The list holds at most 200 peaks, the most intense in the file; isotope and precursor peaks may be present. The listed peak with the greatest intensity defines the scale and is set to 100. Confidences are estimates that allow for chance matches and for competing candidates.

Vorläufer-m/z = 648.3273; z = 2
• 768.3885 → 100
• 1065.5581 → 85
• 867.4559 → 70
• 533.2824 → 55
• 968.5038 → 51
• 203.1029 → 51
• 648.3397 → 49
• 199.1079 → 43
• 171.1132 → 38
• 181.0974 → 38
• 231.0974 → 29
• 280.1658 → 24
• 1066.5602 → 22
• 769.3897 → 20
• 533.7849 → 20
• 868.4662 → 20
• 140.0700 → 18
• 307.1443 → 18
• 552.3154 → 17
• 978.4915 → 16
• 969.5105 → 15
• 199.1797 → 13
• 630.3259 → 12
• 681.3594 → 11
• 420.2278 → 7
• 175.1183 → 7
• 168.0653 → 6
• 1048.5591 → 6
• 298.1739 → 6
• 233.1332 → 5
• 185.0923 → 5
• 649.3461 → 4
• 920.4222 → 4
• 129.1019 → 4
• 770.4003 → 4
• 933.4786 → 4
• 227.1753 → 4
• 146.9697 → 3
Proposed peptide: TEPTVSEYTIR
Conf.: 99%
Close rivals: n/a
Mods: none | Chemical formula: C56H90N14O21 | Theoretical neutral mass: 1294.6405 Da | Precursor mass error: -0.3 ppm | Matched intensity: 80% | Cleavages seen: 7 of 10 | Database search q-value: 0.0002
Peak annotations: 171.1132 [PT-CO internal], 175.1183 [y1], 181.0974 [PT-H2O internal], 199.1079 [PT internal], 203.1029 [a2], 231.0974 [b2], 280.1658 [PTV-H2O internal], 298.1739 [PTV internal], 533.2824 [y9++], 533.7849 [y9++ isotope], 552.3154 [y4], 681.3594 [y5], 768.3885 [y6], 769.3897 [y6 isotope], 867.4559 [y7], 868.4662 [y7 isotope], 968.5038 [y8], 969.5105 [y8 isotope], 1065.5581 [y9], 1066.5602 [y9 isotope]

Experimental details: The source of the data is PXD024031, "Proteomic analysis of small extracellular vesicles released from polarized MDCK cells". The sample under study is from Canis lupus familiaris. The study asks whether polarized epithelial cells release distinct types of small extracellular vesicles from their apical and basolateral sides. Small extracellular vesicles were isolated from the conditioned media of polarized MDCK cells grown on culture inserts and analysed by shotgun proteomics. Serum-free media cleared by stepwise centrifugation and 0.22 µm filtration; sEVs pelleted by ultracentrifugation (P100); TCA precipitation; DTT/iodoacetic acid; trypsin; SCX and C18 tip cleanup; EASY-nLC 1200 with Q Exactive Plus, data-dependent MS/MS. Experimental condition: strain: MDCK; material: small extracellular vesicles (100,000 g pellet) from conditioned medium; medium: culture medium without fetal bovine serum. The proteins underwent trypsin digestion.